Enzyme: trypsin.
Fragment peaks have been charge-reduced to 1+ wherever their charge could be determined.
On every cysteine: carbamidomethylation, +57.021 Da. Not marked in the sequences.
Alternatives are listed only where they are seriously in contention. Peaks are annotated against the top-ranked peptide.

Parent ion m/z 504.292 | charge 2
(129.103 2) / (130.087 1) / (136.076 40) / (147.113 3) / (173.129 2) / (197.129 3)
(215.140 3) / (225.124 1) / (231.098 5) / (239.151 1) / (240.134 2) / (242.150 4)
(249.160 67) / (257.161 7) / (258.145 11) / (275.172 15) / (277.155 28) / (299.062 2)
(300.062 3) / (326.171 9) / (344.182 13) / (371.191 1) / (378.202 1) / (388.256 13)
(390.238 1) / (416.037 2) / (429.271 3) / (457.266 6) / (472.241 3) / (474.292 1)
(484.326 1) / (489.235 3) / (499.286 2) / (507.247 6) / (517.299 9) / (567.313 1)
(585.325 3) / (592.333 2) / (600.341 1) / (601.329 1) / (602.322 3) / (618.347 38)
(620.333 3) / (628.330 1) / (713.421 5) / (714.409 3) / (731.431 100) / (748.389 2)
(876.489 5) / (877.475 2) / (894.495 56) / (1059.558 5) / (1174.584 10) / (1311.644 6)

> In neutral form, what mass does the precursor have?
Mass (neutral) 1006.569 Da, computed as (m/z − 1.00728) × 2.

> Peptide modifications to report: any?
No, none to report.

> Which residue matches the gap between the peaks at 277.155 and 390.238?
The separation is 113.083, consistent with leucine or isoleucine (L/I) at residue mass 113.084.

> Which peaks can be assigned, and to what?
y1: 147.11
y2: 275.17
y3: 388.26
y4: 517.30
y5: 618.35
y6: 731.43
y7: 894.50
b2: 277.16
b3: 390.24
b5: 620.33
y1-18: 129.10
y1-17: 130.09
y2-18: 257.16
y2-17: 258.15
y4-18: 499.29
y5-18: 600.34
y6-18: 713.42
y6-17: 714.41
y7-18: 876.49
y7-17: 877.48
b5-18: 602.32
a2: 249.16
a5: 592.33
internal LT-18: 197.13
internal LT: 215.14
internal TE: 231.10
internal IQ: 242.15
internal LTE-18: 326.17
internal LTE: 344.18
internal EIQ: 371.19
internal YLT: 378.20
internal LTEI: 457.27
internal TEIQ: 472.24
internal YLTE: 507.25
immonium Y: 136.08

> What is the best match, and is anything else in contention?
IYLTEIQK
Probability correct: 99%

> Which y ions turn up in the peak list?
y1, y2, y3, y4, y5, y6 and y7.

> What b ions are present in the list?
b2, b3 and b5.